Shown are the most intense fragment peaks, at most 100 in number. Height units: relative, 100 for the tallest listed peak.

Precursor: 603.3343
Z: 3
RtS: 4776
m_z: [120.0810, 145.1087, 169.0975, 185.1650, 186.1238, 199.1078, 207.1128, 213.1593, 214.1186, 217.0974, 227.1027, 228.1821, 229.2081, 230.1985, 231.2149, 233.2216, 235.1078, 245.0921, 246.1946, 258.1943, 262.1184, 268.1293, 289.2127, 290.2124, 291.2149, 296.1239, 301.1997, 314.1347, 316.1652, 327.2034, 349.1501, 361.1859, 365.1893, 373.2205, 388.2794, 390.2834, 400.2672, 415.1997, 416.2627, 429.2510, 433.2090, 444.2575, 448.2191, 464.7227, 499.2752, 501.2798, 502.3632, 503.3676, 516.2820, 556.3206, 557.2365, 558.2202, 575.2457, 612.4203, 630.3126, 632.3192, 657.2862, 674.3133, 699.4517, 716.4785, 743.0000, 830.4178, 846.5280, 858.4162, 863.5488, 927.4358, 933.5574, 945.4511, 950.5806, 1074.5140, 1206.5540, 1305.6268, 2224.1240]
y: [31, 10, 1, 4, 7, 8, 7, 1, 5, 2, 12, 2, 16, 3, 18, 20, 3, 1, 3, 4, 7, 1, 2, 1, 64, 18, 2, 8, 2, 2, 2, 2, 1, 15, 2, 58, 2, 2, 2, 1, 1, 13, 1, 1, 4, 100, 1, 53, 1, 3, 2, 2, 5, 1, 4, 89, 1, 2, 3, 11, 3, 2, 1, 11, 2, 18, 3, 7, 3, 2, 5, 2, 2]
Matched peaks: y1 +K[+144.1021] 291.2149; y2 +V 390.2834; y3 +L 503.3676; y5 +NV 716.4785; y6 +F 863.5488; y7 +S 950.5806; b1 +[+144.1021]-I 258.1943; b2 +D 373.2205; b3 +A 444.2575; b4 +G 501.2798; b5 +M 632.3192; b7 +PE 858.4162; b8 +S 945.4511; b10 +FN 1206.5540; b11 +V 1305.6268; y5-NH3 699.4517; y6-NH3 846.5280; y7-NH3 933.5574; b8-H2O 927.4358; b9-H2O 1074.5140; a1 230.1985; a3 416.2627; a7 830.4178; int VL-CO 185.1650; int NV-CO 186.1238; int PE-CO 199.1078; int SF-CO 207.1128; int VL 213.1593; int NV 214.1186; int SF-H2O 217.0974; int PE 227.1027; int SF 235.1078; int FN 262.1184; int PES-H2O 296.1239; int PES 314.1347; int NVL 327.2034; int SFN 349.1501; int FNV 361.1859; int SFNV 448.2191; int PESFN 575.2457; int PESFNV 674.3133; immonium F 120.0810; intact tag 145.1087
Best hit: [+144.1021]-IDAGMPESFNVLVK[+144.1021]
Assignment confidence: 99%
Modifications: an iTRAQ 4-plex tag on the N-terminus and an iTRAQ 4-plex tag on K14
Chemical formula: C76[13C]6H134N18[15N]2O23S
Theoretical neutral mass: 1806.9793 Da
Explained intensity: 85%
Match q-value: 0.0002
Species: Neisseria gonorrhoeae
Measured neutral mass: 1806.981 Da
Residues whose order the peaks leave open: P6-E7

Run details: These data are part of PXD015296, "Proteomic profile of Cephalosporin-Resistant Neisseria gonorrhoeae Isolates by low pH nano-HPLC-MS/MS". The material is from Neisseria gonorrhoeae. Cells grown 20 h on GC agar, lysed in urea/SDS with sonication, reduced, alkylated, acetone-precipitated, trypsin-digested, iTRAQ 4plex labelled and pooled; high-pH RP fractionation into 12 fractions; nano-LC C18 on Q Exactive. Enzyme used for proteolysis: trypsin. Note that the instrument was Q Exactive.